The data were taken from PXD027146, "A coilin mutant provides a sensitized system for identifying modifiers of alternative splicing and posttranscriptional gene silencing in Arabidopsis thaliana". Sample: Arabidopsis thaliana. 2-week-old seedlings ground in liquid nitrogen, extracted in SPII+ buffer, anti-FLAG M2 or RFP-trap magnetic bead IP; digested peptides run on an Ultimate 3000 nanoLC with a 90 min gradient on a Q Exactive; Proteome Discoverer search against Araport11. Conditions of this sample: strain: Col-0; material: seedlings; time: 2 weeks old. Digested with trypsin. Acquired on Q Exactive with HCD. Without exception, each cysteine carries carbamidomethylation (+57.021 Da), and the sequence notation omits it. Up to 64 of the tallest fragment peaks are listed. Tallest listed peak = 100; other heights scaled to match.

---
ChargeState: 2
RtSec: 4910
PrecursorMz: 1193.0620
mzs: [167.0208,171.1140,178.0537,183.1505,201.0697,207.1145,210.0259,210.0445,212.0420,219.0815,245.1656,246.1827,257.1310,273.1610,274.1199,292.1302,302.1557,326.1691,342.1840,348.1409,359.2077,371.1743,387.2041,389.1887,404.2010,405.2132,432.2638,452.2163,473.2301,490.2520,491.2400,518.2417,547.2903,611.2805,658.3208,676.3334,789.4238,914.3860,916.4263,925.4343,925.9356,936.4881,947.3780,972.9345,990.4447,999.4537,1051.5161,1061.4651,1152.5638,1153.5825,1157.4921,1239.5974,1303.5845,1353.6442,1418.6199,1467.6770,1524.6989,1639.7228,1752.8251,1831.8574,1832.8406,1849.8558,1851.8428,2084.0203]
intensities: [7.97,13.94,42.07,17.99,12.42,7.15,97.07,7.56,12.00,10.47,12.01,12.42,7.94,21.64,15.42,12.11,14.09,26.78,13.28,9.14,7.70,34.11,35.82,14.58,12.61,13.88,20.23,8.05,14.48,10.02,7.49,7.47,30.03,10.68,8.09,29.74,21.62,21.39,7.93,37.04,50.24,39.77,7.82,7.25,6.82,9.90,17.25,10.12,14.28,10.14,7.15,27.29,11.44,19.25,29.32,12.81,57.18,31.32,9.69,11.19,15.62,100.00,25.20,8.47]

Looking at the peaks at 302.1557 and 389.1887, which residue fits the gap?
They sit 87.0330 apart, and that matches serine (S) (residue mass 87.0320).

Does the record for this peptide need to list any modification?
The answer is no.

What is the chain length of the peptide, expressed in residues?
21 amino acid residues.

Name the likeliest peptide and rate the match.
GLMSFPLDGNNSTDFIEDWVK (very high)

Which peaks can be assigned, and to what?
- y16, 1849.8558
- y13, 1524.6989
- y16++ isotope, 925.9356
- y7, 936.4881
- y16++, 925.4343
- b4-H2O, 371.1743
- y14, 1639.7228
- y4, 547.2903
- y5, 676.3334
- y10, 1239.5974
- y6, 789.4238
- y3, 432.2638
- y11, 1353.6442
- y8, 1051.5161
- y16-NH3, 1832.8406
- b4, 389.1887
- y9, 1152.5638
- b3, 302.1557
- b2, 171.1140
- y12, 1467.6770
- int. MS-H2O, 201.0697
- y2, 246.1827
- y16-H2O, 1831.8574
- int. PLDGNN, 611.2805
- int. MS, 219.0815
- y15, 1752.8251
- y5-H2O, 658.3208
- y16-H2O++, 916.4263
- b5-H2O, 518.2417